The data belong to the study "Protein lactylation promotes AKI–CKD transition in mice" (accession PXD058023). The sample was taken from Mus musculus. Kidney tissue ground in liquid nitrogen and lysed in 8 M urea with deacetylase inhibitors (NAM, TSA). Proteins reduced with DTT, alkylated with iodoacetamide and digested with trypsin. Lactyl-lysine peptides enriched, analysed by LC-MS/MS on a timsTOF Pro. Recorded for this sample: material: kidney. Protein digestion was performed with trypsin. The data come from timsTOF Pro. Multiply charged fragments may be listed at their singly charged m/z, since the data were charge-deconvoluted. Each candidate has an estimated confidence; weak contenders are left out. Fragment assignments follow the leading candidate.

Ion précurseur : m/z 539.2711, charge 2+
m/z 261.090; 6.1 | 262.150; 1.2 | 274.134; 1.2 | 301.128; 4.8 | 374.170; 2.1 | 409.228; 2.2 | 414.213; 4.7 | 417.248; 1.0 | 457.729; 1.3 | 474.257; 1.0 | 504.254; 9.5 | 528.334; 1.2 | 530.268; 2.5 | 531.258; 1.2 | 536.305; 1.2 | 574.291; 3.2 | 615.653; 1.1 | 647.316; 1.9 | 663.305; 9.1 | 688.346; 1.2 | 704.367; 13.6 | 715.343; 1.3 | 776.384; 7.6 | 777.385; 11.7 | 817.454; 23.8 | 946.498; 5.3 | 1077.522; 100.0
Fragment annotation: 262.15 = y2 +SR; 504.25 = y4 +NQ; 704.37 = y5 +K[+72.0211]; 817.45 = y6 +L; 409.23 = y6^2; 946.50 = y7 +E; 261.09 = b2 +ME; 374.17 = b3 +L; 574.29 = b4 +K[+72.0211]; 530.27 = precursor-H2O^2
Match: MELK[+72.0211]NQSR
ID confidence: 90%
Modifications: lactylation on K4; Chemical formula: C43H76N14O16S; Matched intensity: 31%; Backbone bonds with an ion: 5 of 7; Neutral mass: 1076.528 Da; Order not shown by the fragments: N5-Q6, S7-R8